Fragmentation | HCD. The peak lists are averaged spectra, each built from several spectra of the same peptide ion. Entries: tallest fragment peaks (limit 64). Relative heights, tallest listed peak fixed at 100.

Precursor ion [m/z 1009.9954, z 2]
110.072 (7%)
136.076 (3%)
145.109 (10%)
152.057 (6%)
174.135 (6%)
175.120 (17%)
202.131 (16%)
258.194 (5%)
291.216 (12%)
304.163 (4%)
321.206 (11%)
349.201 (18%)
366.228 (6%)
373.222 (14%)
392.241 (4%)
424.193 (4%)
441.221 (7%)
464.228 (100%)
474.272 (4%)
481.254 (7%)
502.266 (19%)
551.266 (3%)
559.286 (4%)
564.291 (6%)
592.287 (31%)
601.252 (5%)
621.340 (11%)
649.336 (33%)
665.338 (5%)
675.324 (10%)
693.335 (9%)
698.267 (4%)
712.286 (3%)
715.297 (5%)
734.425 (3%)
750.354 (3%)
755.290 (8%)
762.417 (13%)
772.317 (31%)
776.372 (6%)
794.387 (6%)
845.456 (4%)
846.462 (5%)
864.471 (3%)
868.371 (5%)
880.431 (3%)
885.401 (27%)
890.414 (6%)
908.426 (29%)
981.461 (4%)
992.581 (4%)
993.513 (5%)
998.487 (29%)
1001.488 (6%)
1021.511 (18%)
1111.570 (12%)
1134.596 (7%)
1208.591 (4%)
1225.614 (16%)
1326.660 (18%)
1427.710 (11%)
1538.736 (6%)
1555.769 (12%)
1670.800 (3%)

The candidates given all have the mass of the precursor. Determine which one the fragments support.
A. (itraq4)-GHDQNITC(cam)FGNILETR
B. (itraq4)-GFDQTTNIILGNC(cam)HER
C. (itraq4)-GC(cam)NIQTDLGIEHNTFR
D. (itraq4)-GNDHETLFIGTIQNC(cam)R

B = (itraq4)-GFDQTTNIILGNC(cam)HER. Matched b and y ion counts: 2 for A, 23 for B, 2 for C and 4 for D.

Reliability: almost certain
Fragment matches:
110.072	imm. H
145.109	tag ion
174.135	a1+
175.120	y1+
202.131	b1+
304.163	y2+
321.206	a2+
349.201	b2+
424.193	y3-NH3+
441.221	y3+
464.228	b3+
564.291	a4+
592.287	b4+
601.252	y4+
665.338	a5+
675.324	b5-H2O+
693.335	b5+
698.267	y5-NH3+
715.297	y5+
755.290	y6-NH3+
772.317	y6+
776.372	b6-H2O+
794.387	b6+
868.371	y7-NH3+
880.431	a7+
885.401	y7+
890.414	b7-H2O+
908.426	b7+
981.461	y8-NH3+
993.513	a8+
998.487	y8+
1001.488	parent-NH3++
1021.511	b8+
1111.570	y9+
1134.596	b9+
1208.591	y10-NH3+
1225.614	y10+
1326.660	y11+
1427.710	y12+
1538.736	y13-NH3+
1555.769	y13+
1670.800	y14+